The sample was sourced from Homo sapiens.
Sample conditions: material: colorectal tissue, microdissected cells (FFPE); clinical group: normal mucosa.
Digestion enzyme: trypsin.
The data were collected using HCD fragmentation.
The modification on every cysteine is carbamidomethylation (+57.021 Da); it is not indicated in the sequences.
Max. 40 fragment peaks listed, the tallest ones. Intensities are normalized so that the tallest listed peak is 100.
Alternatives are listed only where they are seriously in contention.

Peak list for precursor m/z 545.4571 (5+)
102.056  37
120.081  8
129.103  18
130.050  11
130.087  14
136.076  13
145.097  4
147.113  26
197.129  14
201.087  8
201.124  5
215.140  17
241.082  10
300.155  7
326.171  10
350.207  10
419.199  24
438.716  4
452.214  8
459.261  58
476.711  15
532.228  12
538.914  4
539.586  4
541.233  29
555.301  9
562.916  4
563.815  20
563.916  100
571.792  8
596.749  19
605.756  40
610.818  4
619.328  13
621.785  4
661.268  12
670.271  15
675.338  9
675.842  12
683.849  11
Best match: ELTAEKRLEGQEEEEDNRDSSMK
How sure: 90%
PTMs: none; Bonds covered: 7 of 22; Protein's organism: Homo sapiens; Precursor neutral mass: 2722.249 Da; Order taken from the database: E1-E12, N17-D19, S20-M22
Identified fragments: a(1) = 102.056, y(1)-H2O = 129.103, y(1)-NH3 = 130.087, y(1) = 147.113, int. AE = 201.087, a(2) = 215.140, int. LEG = 300.155, b(3)-H2O = 326.171, y(7)++ = 419.199, y(4) = 452.214, y(8)++ = 476.711, y(9)-H2O++ = 532.228, y(9)++ = 541.233, b(10)-H2O++ = 555.301, y(10)-H2O++ = 596.749, y(10)++ = 605.756, b(11)-H2O++ = 619.328, y(11)-H2O++ = 661.268, y(11)++ = 670.271, b(12)-H2O++ = 683.849